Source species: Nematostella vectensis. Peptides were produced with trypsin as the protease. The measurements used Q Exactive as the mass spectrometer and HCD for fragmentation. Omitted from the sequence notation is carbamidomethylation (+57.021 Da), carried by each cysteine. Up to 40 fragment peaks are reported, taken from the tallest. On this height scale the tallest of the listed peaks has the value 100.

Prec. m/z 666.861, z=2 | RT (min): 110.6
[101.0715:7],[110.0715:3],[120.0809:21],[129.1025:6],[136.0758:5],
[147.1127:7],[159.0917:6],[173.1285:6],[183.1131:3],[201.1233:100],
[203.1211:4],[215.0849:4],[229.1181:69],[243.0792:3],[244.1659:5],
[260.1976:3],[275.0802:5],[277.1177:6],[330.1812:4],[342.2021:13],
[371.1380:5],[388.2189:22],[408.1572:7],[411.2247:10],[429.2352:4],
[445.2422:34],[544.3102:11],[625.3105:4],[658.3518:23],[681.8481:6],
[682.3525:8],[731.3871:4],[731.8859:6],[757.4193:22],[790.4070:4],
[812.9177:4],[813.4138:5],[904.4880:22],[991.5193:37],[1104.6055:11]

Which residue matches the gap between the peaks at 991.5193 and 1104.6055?
For a gap of 113.0862, the match is leucine or isoleucine (L/I), with residue mass 113.0841.

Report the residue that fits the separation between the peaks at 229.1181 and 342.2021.
The distance between the peaks is 113.0840, which fits the residue mass of leucine or isoleucine (L/I), 113.0841.

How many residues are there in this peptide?
13 amino acid residues.

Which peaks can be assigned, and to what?
147.11 = y1 +K; 388.22 = y4 +PGS; 445.24 = y5 +G; 544.31 = y6 +V; 658.35 = y7 +N; 757.42 = y8 +V; 904.49 = y9 +F; 991.52 = y10 +S; 1104.61 = y11 +L; 229.12 = b2 +DI; 342.20 = b3 +L; 429.24 = b4 +S; 129.10 = y1-H2O; 411.22 = b4-H2O; 201.12 = a2; 120.08 = imm F

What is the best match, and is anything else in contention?
DILSFVNVGPGSK (secure)

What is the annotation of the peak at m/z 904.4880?
m/z 904.4880: y9, the last 9 residues (FVNVGPGSK), charge 1+.

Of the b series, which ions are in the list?
b2, b3 and b4.

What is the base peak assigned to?
The peak at m/z 201.1233 is a2: the first 2 residues (DI), charge 1+, minus CO.

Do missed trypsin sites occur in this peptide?
None were missed.